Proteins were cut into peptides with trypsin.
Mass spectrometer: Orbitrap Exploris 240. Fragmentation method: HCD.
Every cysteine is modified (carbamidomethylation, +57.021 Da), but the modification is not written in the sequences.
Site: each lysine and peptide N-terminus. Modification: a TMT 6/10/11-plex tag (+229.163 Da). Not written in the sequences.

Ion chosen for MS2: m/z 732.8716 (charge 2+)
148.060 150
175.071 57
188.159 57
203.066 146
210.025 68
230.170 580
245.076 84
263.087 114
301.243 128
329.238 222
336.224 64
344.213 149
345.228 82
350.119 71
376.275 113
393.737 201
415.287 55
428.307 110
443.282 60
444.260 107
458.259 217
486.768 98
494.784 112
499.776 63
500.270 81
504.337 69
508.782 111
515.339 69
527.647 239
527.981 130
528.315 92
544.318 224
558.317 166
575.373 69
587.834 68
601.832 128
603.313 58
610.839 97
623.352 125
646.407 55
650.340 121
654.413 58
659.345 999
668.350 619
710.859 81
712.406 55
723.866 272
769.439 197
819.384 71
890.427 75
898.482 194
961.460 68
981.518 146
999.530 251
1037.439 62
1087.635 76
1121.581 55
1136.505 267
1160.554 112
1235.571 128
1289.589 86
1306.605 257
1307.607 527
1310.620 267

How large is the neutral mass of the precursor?
M = (m/z − 1.00728) × 2 = 1463.729 Da.

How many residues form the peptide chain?
Length: 11 residues.

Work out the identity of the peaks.
  148.060 y1
  263.087 y2
  350.119 y3
  1037.439 y9
  1136.505 y10
  329.238 b1
  428.307 b2
  515.339 b3
  393.737 b5 2+
  458.259 b6 2+
  508.782 b7 2+
  558.317 b8 2+
  601.832 b9 2+
  659.345 b10 2+
  245.076 y2-H2O
  654.413 b4-NH3
  769.439 b5-NH3
  898.482 b6-NH3
  999.530 b7-NH3
  499.776 b7-H2O 2+
  500.270 b7-NH3 2+
  650.340 b10-H2O 2+
  301.243 a1
  723.866 precursor-H2O 2+
  175.071 int(SD-CO)
  203.066 int(SD)
  230.170 cleaved tag

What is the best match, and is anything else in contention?
VVSRDETVSDE
Confidence: 0.99

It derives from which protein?
Cytochrome P450 3A13 (Cyp3a13, Q64464), residues 493 to 503.

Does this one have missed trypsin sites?
Missed cleavages: 1; C-terminal to R4.

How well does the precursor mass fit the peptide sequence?
The calculated m/z comes out at 732.8726, for an error of -1.4 ppm.

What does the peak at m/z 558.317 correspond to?
m/z 558.317 = b8 2+; the first 8 residues (VVSRDETV), charge 2+.